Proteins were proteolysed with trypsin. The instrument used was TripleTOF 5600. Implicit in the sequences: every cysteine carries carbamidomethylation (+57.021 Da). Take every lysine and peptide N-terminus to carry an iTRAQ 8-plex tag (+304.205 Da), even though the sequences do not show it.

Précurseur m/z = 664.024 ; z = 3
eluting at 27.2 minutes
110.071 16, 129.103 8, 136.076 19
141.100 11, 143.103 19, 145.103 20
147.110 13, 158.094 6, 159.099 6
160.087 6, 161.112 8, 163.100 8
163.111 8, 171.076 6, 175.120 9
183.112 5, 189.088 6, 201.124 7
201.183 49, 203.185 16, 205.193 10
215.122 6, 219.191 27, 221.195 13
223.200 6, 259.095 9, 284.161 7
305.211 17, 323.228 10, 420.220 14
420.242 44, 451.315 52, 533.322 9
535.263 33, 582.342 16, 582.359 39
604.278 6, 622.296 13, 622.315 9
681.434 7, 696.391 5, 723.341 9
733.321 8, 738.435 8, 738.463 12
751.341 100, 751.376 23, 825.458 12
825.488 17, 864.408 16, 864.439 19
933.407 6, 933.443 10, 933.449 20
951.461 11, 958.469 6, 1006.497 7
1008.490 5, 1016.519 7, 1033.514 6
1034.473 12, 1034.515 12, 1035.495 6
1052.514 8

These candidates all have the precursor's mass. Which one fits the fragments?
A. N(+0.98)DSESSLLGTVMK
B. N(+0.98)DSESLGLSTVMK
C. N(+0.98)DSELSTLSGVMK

The peptide is N(+0.98)DSELSTLSGVMK (C). Matched fragment ions of the b and y series: 7 for A, 9 for B and 12 for C.

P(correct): 99%
Identified fragments: 171.076 is int(ST-H2O), 183.112 is int(LS-H2O), 189.088 is int(ST), 201.124 is int(LS), 305.211 is whole tag, 420.242 is b1, 451.315 is y1, 535.263 is b2, 582.359 is y2, 604.278 is b3-H2O, 622.296 is b3, 681.434 is y3, 733.321 is b4-H2O, 738.435 is y4, 751.341 is b4, 825.488 is y5, 864.439 is b5, 933.449 is b6-H2O, 951.461 is b6, 1034.515 is b7-H2O, 1035.495 is b7-NH3, 1052.514 is b7